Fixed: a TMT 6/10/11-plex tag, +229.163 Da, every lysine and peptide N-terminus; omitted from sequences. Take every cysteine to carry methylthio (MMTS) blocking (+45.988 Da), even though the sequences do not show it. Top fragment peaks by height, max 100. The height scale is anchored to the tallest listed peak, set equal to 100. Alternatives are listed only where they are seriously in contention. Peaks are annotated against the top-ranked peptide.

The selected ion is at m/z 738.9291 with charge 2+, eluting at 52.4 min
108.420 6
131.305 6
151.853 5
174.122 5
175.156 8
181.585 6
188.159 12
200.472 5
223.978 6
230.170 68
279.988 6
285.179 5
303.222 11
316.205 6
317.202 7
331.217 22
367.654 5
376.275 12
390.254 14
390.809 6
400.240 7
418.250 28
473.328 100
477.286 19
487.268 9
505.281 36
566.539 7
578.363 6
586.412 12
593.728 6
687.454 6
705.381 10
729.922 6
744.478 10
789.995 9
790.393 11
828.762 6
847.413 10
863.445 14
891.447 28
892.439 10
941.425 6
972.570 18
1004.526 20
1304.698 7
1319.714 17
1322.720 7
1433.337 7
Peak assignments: 230.170 intact tag, 303.222 a1+, 331.217 b1+, 376.275 y1+, 390.254 a2+, 400.240 b2-H2O+, 418.250 b2+, 473.328 y2+, 477.286 a3+, 487.268 b3-H2O+, 505.281 b3+, 586.412 y3+, 687.454 y4+, 729.922 precursor-H2O++, 744.478 y5+, 790.393 b6+, 863.445 a7+, 891.447 b7+, 972.570 y7+, 1004.526 b8+
Proposed sequence: TSSPMGTLPK (prob. 99%)
Molecular formula: C59[13C]8H115N13[15N]2O19S | Calculated mass: 1475.8423 Da | Share of listed intensity explained: 69% | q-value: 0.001 | Protein: Hydroxymethylglutaryl-CoA lyase, mitochondrial (GALE, G1T5X6) | Protein positions: 23-32 | Species: Oryctolagus cuniculus | Observed mass: 1475.844 Da | Order not shown by the fragments: P4-M5

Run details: Species sampled: Oryctolagus cuniculus. Sample conditions: strain: New Zealand White; material: left ventricular myocardium; tmt channels: daunorubicin-treated and saline control, 3 animals each. Protein cleavage by trypsin. Mass spectrometer Q Exactive, fragmentation HCD.